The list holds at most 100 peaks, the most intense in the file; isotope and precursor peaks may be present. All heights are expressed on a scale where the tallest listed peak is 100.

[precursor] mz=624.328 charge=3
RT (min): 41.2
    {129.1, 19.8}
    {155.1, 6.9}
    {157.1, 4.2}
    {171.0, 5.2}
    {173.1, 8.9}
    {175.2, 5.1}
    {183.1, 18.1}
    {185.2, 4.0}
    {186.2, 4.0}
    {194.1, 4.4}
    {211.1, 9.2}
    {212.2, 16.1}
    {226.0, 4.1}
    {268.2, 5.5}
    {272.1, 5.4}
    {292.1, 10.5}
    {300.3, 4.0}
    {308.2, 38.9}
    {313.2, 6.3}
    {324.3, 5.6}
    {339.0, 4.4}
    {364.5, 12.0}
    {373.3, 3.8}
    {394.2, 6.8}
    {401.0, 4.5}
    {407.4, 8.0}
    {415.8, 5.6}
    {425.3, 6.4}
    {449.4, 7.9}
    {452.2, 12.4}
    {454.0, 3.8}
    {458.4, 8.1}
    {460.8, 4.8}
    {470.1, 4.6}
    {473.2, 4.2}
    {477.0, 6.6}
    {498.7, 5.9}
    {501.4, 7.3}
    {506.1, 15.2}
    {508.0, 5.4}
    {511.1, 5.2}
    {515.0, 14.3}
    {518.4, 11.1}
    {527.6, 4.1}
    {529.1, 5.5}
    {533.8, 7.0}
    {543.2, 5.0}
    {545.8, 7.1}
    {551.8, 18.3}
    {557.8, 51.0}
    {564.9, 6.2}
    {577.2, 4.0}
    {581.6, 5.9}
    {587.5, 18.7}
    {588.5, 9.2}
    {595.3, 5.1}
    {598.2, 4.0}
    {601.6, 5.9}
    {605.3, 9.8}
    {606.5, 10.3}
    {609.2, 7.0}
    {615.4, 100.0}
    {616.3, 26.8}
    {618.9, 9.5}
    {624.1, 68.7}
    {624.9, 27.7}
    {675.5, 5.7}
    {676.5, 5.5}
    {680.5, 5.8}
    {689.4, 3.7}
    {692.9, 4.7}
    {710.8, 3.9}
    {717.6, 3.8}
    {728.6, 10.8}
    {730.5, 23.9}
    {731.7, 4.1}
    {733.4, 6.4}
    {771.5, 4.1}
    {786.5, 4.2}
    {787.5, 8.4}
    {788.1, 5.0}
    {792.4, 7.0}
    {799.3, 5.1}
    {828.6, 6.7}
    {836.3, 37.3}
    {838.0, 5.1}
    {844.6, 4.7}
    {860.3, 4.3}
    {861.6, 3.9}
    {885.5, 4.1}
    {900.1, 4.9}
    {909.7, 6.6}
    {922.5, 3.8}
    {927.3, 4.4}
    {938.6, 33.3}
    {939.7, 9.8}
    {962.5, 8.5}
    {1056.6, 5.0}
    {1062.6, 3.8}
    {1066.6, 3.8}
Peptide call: EAPNTEYKPLLPNQTR - 99%
Elemental formula: C82H131N23O27; Bonds covered: 8 of 15; Residues whose order the peaks leave open: E1-A2, P3-N4, T5-Y7, P9-L10, N13-T15
Matched peaks: a2 at 173.1; y1 at 175.2; b2-H2O at 183.1; y5++ at 308.2; b8-H2O++ at 458.4; y4 at 518.4; y14+++ at 557.8; y10-H2O++ at 606.5; y5 at 615.4; y5 iso1 at 616.3; y6 at 728.6; y12++ at 730.5; y13++ or b7-H2O at 787.5; y14++ at 836.3; y8 at 938.6; y8 iso1 at 939.7; y9 at 1066.6

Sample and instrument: Species sampled: Methylorubrum extorquens PA1. Conditions of this sample: strain: PA1; material: bacterial cells. Peptides were generated by digestion with trypsin. Fragment spectra were generated by HCD and measured on Orbitrap Fusion. The fragment scans are low resolution (about ±0.5 m/z).